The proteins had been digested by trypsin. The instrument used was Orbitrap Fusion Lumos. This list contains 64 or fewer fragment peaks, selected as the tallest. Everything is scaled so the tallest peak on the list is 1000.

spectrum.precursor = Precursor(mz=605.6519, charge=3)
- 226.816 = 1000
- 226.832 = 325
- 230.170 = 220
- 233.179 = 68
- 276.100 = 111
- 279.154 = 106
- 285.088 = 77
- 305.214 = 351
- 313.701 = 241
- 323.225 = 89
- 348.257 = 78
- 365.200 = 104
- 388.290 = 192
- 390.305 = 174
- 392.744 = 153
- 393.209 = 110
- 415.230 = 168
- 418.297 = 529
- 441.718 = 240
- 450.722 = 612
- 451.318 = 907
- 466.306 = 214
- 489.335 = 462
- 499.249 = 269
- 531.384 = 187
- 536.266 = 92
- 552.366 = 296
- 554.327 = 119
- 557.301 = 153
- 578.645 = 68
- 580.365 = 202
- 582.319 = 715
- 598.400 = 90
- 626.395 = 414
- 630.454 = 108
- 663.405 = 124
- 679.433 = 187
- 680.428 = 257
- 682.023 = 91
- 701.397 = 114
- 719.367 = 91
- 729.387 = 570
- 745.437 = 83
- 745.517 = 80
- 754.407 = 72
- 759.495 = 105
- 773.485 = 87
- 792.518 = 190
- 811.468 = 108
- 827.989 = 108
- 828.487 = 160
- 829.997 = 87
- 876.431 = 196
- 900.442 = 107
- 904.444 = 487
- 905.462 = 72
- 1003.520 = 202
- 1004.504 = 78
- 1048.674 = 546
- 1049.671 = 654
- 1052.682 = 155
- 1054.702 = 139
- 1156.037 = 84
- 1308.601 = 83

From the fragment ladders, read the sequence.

The precursor sits at m/z 605.6519 with charge 3+, so the neutral mass is 1813.934 Da.

y series, read from the C-terminus, beginning at water plus a proton (19.018):
y1 451.318: +432.300 = K(+304.21)
y2 552.366: +101.048 = T
y3 680.428: +128.062 = Q
y4 811.468: +131.040 = M
Gap from the last y ion to MH+: 1003.47 = an open gap

b ladder, starting at 1.007 for a proton, read from the N-terminus:
b2 582.319: +581.312 = a gap that may be N + Y, after taking off the terminal +304.21 (this step gives no order)
b3 729.387: +147.068 = F
b4 876.431: +147.044 = M(+15.99)

Joining the ladders at b 876.431 and y 811.468: 128.05 = Q

Putting the steps together: [581.312]FM[Oxidation]QMQTK[TMTpro]. This is not a full sequence.

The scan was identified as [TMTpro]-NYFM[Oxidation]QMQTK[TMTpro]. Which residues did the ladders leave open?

581.312 Da is [TMTpro]-NY, whose residues add up to 581.313.
Peptide mass: 1813.935 Da (calculated).

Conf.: almost certain
Annotation:
ion	m/z
intact tag	305.214
y1	451.318
y2	552.366
a2	554.327
b2	582.319
y3	680.428
a3	701.397
b3	729.387
y4	811.468
b4	876.431